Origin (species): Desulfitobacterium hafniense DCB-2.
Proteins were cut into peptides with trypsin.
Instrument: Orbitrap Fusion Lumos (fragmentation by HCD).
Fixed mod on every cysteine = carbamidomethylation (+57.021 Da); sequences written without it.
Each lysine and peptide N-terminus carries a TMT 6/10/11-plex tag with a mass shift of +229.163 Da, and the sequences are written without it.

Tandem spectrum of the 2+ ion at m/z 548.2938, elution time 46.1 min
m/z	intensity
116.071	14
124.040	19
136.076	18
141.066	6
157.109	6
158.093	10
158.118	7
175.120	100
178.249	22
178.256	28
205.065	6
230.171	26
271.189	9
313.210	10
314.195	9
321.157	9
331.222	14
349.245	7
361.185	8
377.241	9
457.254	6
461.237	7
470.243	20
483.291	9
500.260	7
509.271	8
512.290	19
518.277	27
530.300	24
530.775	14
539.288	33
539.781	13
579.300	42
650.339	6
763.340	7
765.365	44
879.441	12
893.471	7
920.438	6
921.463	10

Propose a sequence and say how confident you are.
FSDADRR
Assignment confidence: 95%

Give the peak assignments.
175.120 [y1] | 765.365 [b5] | 579.300 [b3] | 539.288 [precursor-H2O²⁺] | 230.171 [intact tag] | 331.222 [y2] | 539.781 [precursor-NH3²⁺] | 921.463 [b6] | 158.093 [y1-NH3] | 313.210 [y2-H2O] | 314.195 [y2-NH3] | 377.241 [b1] | 461.237 [b6²⁺] | 500.260 [y4-NH3] | 893.471 [a6] | 349.245 [a1] | 650.339 [b4] | 157.109 [y1-H2O]

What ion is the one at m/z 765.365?
m/z 765.365, ion b5, the first 5 residues (FSDAD), charge 1+.

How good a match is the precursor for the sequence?
Theoretical m/z = 548.2909, thus error = +5.4 ppm.